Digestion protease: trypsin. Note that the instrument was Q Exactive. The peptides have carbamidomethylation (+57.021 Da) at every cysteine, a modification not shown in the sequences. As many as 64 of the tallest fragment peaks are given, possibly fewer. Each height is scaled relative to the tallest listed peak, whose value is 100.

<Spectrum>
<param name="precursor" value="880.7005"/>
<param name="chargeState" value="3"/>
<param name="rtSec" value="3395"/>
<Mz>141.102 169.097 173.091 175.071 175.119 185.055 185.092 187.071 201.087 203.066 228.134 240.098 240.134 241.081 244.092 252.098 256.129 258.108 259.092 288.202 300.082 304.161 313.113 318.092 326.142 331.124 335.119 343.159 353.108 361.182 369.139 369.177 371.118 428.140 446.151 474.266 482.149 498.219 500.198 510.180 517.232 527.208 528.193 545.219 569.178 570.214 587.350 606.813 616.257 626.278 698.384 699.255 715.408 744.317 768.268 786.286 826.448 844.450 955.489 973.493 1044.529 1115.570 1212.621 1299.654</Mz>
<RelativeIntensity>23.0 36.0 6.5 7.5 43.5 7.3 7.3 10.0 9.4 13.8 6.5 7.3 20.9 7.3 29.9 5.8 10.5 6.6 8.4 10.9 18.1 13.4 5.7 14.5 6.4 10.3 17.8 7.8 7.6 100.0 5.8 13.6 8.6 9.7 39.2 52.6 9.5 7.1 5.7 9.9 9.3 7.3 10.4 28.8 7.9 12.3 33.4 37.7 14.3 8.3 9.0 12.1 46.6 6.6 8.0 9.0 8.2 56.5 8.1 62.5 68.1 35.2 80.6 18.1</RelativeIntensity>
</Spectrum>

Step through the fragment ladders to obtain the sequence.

Converting the precursor at m/z 880.7005 (3+) to neutral mass gives 2639.080 Da.

Here is the y series, read from the C-terminus and starting from water plus a proton (19.018):
y1 175.119: +156.101 = R
y2 304.161: +129.042 = E
y3 361.182: +57.021 = G
y4 474.266: +113.084 = L/I
y5 587.350: +113.084 = L/I
y6 715.408: +128.058 = Q
y7 844.450: +129.042 = E
y8 973.493: +129.043 = E
y9 1044.529: +71.036 = A
y10 1115.570: +71.041 = A
y11 1212.621: +97.051 = P
y12 1299.654: +87.033 = S
Step from the last y ion to MH+: 1340.43 = a gap, left open

From the N-terminus, the b series, with one proton (1.007) as its origin:
b2 203.066: +202.059 = possibly A + M, or D + S (order not shown)
b3 318.092: +115.026 = D
b4 446.151: +128.059 = Q
b5 545.219: +99.068 = V
b6 616.257: +71.038 = A
b7 744.317: +128.060 = Q

From b 744.317, y 1299.654 and the neutral mass: 597.12 = a gap, left open

Result: <202.059>DQVAQ<597.12>SPAAEEQLLGER, incomplete where a mass is shown. Mass does not tell L from I, so L stands for either.

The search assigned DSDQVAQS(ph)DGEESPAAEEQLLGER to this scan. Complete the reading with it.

202.059 = DS (calculated 202.059)
597.12 = S(ph)DGEE (calculated 597.132)
Its calculated mass is 2639.087 Da, and the precursor gives 2639.080.

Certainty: 0.90
Runners-up: DSDQVAQSDGEES(ph)PAAEEQLLGER, probability 0.10
Explained peaks for the first candidate: y1 (175.119), y2 (304.161), y3 (361.182), y4 (474.266), y5 (587.350), y6 (715.408), y7 (844.450), y8 (973.493), y9 (1044.529), y10 (1115.570), y11 (1212.621), y11^2+ (606.813), y12 (1299.654), b2 (203.066), b3 (318.092), b4 (446.151), b5 (545.219), b6 (616.257), b7 (744.317), y6-NH3 (698.384), y7-H2O (826.448), y8-H2O (955.489), b2-H2O (185.055), b3-H2O (300.082), b4-H2O (428.140), b5-H2O (527.208), b5-NH3 (528.193), a2 (175.071), internal-PA-CO (141.102), internal-PA (169.097), internal-AE-CO (173.091), internal-SP (185.092), internal-GE (187.071), internal-AE (201.087), internal-QV (228.134), internal-EQ-H2O (240.098), internal-PAA (240.134), internal-EE-H2O (241.081), internal-DQ (244.092), internal-SPA (256.129), internal-EQ (258.108), internal-EE (259.092), internal-SDQ-H2O (313.113), internal-SDQ (331.124), internal-DQV (343.159), internal-PAAE (369.177), internal-PAAEE (498.219), internal-PAAEEQ (626.278)